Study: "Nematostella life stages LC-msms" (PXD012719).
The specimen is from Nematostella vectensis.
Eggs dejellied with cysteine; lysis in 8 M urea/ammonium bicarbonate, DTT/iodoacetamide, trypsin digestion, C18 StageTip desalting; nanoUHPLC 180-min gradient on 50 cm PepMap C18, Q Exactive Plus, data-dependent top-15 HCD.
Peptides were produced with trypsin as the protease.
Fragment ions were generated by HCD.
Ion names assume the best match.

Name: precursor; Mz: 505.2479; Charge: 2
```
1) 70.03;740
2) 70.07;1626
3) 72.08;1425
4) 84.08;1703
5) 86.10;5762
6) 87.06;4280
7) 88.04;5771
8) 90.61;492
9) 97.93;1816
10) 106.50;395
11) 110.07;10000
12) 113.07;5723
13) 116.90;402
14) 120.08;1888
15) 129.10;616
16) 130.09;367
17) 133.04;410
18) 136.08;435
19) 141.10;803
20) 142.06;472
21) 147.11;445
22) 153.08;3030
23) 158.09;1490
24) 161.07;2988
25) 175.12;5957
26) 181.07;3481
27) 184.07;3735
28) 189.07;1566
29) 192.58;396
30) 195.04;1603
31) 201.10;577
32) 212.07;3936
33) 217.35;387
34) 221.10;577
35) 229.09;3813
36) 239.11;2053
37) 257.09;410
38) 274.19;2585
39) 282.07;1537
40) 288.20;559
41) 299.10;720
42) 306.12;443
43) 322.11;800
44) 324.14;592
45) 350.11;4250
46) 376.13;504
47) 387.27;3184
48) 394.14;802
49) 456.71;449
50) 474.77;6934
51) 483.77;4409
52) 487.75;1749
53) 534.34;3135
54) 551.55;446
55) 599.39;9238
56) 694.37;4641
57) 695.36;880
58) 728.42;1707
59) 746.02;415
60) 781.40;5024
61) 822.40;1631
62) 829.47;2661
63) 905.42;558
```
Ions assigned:
* 72.08 = V immonium
* 86.10 = L/I immonium
* 87.06 = a1
* 120.08 = F immonium
* 133.04 = C(cam) immonium
* 158.09 = y1-17
* 175.12 = y1
* 201.10 = a2
* 212.07 = b2-17
* 229.09 = b2
* 274.19 = y2
* 299.10 = b3-17
* 387.27 = y3
* 534.34 = y4
* 694.37 = y5
* 781.40 = y6
Likeliest peptide: NNSC(cam)FLVR (0.99)
Theoretical neutral mass: 1008.4811 Da
Intensity explained: 35%
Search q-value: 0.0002
Measured neutral mass: 1008.481 Da